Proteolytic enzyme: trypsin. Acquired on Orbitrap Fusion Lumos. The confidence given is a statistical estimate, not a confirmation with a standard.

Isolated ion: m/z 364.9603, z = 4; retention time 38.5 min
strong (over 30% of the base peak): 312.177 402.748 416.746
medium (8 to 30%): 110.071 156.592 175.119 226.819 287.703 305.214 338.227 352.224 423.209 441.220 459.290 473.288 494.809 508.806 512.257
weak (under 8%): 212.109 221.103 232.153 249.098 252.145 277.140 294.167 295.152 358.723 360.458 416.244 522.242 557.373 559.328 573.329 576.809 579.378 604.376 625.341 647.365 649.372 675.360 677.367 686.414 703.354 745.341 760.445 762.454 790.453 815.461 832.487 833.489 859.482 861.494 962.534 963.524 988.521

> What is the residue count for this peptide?
Residue count: 9.

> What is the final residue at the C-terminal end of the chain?
Arginine, symbol R.

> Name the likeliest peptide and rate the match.
[TMTpro]-LREELAEHR
P(correct): 99%

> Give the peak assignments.
Imm-H = 110.07, y(2) 2+ = 156.59, y(1) = 175.12, y(3)-H2O 2+ = 212.11, b(2) 2+ = 287.70, y(2)-H2O = 294.17, cleaved tag = 305.21, y(2) = 312.18, b(3) 2+ = 352.22, precursor-H2O 4+ = 360.46, b(4) 2+ = 416.75, y(3)-H2O = 423.21, y(3) = 441.22, b(5) 2+ = 473.29, b(6) 2+ = 508.81, y(4) = 512.26, b(2)-NH3 = 557.37, b(7) 2+ = 573.33, y(5) = 625.34, b(3)-NH3 = 686.41, b(4)-NH3 = 815.46, b(4) = 832.49

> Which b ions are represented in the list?
b2, b3, b4, b5, b6 and b7.